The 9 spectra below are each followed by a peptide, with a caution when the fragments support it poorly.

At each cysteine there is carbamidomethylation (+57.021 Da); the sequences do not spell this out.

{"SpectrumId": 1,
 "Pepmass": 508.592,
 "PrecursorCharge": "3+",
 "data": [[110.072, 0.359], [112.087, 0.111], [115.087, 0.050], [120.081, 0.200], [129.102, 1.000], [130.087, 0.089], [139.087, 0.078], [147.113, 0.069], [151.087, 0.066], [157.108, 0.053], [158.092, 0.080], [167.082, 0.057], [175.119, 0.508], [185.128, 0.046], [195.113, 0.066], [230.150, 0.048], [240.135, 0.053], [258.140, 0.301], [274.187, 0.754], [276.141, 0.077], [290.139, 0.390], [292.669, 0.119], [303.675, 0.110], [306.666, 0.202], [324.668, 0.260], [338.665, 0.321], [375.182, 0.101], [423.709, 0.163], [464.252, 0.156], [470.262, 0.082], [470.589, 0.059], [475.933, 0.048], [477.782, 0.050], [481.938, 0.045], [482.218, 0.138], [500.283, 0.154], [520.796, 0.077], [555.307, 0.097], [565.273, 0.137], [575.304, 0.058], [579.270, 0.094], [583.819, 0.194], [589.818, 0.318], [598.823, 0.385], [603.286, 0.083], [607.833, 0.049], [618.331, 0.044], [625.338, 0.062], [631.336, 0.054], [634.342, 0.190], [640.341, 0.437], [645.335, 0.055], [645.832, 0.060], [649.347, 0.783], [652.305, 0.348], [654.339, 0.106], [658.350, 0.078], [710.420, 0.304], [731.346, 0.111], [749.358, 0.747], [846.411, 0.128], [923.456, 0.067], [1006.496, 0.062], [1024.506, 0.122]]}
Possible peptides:
1) KTSS(+79.97)SSRPLPEVR: 0.70
2) KTS(+79.97)SSSRPLPEVR: 0.20
Annotation (top candidate):
* 112.087 = imm R-NH3
* 157.108 = y1-H2O
* 158.092 = y1-NH3
* 175.119 = y1
* 230.150 = b2
* 274.187 = y2
* 475.933 = precursor-H3PO4^3+
* 500.283 = y4
* 520.796 = y9^2+
* 555.307 = y10-H3PO4^2+
* 598.823 = y11-H3PO4^2+
* 649.347 = y12-H3PO4^2+
* 710.420 = y6

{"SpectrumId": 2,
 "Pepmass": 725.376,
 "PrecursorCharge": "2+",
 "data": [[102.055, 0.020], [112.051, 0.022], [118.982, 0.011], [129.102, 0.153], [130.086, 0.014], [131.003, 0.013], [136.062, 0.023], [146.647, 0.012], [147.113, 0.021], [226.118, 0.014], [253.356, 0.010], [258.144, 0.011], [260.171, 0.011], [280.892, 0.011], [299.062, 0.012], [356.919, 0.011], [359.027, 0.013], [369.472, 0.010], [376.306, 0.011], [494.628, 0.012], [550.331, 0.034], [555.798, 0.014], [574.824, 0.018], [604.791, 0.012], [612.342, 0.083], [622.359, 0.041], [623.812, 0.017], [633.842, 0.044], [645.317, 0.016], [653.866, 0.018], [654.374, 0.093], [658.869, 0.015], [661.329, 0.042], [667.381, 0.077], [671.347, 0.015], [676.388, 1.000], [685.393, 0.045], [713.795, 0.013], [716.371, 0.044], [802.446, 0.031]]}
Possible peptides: no confident match

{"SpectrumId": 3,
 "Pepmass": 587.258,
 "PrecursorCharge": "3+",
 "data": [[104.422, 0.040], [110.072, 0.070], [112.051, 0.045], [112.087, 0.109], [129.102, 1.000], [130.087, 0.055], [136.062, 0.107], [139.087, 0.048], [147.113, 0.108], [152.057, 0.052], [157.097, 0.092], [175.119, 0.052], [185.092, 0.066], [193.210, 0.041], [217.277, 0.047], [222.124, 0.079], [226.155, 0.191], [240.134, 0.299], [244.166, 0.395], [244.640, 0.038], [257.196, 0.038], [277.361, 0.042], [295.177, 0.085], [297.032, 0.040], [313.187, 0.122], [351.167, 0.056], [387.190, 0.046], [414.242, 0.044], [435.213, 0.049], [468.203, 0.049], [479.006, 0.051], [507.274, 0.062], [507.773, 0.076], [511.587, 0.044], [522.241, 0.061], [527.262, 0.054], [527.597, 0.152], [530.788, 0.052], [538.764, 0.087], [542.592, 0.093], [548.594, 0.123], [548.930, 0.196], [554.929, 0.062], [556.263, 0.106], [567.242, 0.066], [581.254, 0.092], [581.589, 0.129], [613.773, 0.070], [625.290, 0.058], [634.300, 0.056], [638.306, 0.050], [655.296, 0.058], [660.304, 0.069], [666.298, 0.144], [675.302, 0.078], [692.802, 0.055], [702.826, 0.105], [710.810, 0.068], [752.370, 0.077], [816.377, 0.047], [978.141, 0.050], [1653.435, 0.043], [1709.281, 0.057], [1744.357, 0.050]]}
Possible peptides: no confident match

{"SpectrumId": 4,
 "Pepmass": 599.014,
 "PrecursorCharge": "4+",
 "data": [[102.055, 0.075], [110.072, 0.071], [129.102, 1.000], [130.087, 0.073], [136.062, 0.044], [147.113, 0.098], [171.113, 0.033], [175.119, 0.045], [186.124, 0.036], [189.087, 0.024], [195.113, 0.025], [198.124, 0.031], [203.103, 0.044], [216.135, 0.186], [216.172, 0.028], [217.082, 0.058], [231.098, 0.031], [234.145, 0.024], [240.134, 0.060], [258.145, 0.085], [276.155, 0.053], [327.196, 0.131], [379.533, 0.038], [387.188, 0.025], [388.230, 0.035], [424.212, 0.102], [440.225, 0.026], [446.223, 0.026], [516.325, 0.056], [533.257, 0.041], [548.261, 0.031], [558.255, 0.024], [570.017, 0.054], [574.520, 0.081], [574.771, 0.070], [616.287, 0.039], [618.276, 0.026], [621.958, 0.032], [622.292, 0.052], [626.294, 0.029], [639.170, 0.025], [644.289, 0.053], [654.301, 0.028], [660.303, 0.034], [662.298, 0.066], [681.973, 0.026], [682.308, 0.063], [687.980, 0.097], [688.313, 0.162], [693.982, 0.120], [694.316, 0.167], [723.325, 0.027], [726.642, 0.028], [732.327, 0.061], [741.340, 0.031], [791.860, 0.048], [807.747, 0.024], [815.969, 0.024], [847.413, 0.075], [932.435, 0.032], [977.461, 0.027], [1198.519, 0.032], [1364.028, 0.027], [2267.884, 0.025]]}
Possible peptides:
1) SKTDGS(+79.97)QKTESSTEGKEQEEK: 0.40
2) SKTDGSQKT(+79.97)ESSTEGKEQEEK: 0.35
3) SKTDGSQKTES(+79.97)STEGKEQEEK: 0.05
4) SKTDGSQKTESS(+79.97)TEGKEQEEK: 0.05
Annotation (top candidate):
* 102.055 = imm E
* 129.102 = y1-H2O
* 130.087 = y1-NH3
* 147.113 = y1
* 198.124 = b2-H2O
* 203.103 = y3^2+
* 216.135 = b2
* 258.145 = y2-H2O
* 276.155 = y2
* 387.188 = y3-H2O
* 424.212 = y7^2+
* 446.223 = internal-KTES
* 533.257 = y4
* 558.255 = b6-H3PO4
* 574.520 = precursor-H3PO4^4+
* 574.771 = precursor-H3PO4^4+ iso1
* 626.294 = y11^2+
* 644.289 = y5-H2O
* 660.303 = b13-H3PO4^2+
* 662.298 = y5
* 726.642 = y19^3+
* 732.327 = y13-H2O^2+
* 741.340 = y13^2+
* 847.413 = y7
* 932.435 = y17-H3PO4^2+

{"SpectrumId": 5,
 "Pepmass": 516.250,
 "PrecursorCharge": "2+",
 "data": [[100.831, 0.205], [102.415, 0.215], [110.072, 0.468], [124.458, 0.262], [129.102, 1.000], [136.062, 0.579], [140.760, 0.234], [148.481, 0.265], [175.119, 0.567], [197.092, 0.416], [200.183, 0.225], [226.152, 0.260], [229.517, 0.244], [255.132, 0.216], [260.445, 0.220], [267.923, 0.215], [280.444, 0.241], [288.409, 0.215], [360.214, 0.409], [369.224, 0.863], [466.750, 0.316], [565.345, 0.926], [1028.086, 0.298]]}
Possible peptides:
1) (+42.01)-ATAT(+79.97)PVPPR: 0.95
Modified residues: acetylation on the N-terminus and phosphorylation on T4; Order taken from the database: A1-T4, P5-V6
Annotation:
* 175.119 = y1
* 197.092 = b2-H2O
* 360.214 = y7-H3PO4^2+
* 369.224 = y3
* 565.345 = y5

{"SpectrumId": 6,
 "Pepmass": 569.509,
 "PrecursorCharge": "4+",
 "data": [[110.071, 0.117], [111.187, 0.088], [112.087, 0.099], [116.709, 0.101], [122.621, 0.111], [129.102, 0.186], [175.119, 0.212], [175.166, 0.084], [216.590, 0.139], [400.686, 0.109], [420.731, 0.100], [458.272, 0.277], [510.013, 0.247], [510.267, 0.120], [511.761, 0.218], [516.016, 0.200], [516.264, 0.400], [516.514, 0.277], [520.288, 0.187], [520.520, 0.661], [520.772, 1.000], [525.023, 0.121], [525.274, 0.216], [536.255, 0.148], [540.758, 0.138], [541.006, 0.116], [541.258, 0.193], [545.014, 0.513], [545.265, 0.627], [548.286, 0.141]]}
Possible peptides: no peptide assigned

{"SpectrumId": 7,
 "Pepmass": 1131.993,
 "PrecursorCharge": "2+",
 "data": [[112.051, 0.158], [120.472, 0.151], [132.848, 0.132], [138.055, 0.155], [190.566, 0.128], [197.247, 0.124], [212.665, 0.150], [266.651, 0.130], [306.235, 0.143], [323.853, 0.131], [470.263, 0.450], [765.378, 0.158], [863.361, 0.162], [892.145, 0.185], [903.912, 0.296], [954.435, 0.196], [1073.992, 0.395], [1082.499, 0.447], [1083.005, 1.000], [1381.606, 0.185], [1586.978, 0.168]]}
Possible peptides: not identified

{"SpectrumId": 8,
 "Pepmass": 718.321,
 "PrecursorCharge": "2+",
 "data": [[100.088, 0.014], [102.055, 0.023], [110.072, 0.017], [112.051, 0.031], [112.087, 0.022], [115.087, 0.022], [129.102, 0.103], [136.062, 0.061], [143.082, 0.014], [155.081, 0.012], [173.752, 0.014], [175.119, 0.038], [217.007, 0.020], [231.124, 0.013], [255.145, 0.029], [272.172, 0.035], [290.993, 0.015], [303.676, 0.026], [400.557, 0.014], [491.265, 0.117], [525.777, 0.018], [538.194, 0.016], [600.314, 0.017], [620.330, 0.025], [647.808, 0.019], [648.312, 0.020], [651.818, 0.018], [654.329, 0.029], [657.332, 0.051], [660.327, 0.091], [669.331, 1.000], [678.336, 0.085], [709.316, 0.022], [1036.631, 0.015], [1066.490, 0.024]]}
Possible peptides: unidentified

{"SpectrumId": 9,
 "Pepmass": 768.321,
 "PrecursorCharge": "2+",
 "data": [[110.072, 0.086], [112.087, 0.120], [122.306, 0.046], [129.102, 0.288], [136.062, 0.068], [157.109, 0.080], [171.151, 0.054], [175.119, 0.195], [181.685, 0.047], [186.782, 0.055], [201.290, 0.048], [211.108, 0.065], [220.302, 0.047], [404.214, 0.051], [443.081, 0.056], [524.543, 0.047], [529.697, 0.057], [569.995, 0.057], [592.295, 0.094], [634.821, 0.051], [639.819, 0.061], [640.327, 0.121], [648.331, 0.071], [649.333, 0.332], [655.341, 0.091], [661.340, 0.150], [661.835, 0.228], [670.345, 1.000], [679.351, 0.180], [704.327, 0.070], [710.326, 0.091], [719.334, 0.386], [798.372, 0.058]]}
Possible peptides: no confident match

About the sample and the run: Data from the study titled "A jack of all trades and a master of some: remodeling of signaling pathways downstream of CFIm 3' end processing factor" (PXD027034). Sample species: Homo sapiens. Instrument of acquisition: Q Exactive HF.